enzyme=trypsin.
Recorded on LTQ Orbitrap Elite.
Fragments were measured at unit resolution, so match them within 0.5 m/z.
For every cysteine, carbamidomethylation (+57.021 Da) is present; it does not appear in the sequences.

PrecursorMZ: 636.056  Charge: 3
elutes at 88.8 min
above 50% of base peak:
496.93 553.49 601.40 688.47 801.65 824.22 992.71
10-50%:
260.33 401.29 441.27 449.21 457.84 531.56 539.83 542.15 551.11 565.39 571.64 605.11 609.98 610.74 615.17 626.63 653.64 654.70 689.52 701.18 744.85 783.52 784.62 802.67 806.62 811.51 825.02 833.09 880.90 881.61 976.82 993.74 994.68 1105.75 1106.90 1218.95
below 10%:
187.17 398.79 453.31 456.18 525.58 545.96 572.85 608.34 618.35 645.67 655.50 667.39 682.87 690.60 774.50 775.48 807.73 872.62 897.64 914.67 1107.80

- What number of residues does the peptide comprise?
  Length: 16 residues.

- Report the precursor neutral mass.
  The calculation (m/z − 1.00728) × 3 returns 1905.146 Da.

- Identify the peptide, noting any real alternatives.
  LPLLQLQWLLSNQVLK (very high, 99%)

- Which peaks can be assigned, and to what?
  801.65 = y7+ | 688.47 = y6+ | 824.22 = b14++ | 553.49 = b9++ | 601.40 = y5+ | 496.93 = b8++ | 992.71 = b8+ | 880.90 = b15++ | 609.98 = b10++ | 806.62 = b7+ | 1105.75 = b9+ | 993.74 = b8+ iso1 | 802.67 = y7+ iso1 | 689.52 = y6+ iso1 | 551.11 = y9++ | 1106.90 = b9+ iso1 | 401.29 = y7++ | 615.17 = y10++ | 1218.95 = b10+ | 260.33 = y2+ | 653.64 = b11++ | 457.84 = y8++ | 565.39 = b5+ | 807.73 = b7+ iso1 | 914.67 = y8+ | 774.50 = b13++

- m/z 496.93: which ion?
  The peak at m/z 496.93 is b8++: the first 8 residues (LPLLQLQW), charge 2+.

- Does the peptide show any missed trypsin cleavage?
  None were missed.

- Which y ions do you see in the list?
  y2, y5, y6, y7, y8, y9 and y10.

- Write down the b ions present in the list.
  b5, b7, b8, b9, b10, b11, b13, b14 and b15.